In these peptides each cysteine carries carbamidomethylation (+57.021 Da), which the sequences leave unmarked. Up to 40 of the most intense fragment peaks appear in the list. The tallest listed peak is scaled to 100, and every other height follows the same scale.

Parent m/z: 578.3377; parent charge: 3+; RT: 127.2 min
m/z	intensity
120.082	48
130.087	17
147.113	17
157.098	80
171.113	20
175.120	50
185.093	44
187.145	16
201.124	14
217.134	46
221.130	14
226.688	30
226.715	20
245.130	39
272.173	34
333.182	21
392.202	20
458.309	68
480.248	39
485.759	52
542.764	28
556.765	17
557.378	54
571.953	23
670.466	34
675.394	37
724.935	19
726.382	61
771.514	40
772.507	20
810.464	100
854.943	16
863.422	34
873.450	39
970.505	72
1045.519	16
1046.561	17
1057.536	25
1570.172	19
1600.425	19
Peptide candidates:
- IGNVEISQVTIVGIIR and a sodium ion in place of a proton (+21.982 Da), position not fixed by the fragments | 0.90
Taxon: Homo sapiens
Precursor neutral mass: 1731.991 Da
Identified fragments: y1 175.120, y4 458.309, y5 557.378, y6 670.466, y7 771.514, y12^2 675.394, y13^2 724.935, y15^2 810.464, b2 171.113, b8 863.422, b10-18 1045.519

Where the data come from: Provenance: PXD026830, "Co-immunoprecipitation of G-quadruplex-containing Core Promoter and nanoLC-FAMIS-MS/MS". The biological source of the sample is Homo sapiens. Cleaved with trypsin. Mass spectrometer Orbitrap Exploris 480, fragmentation HCD.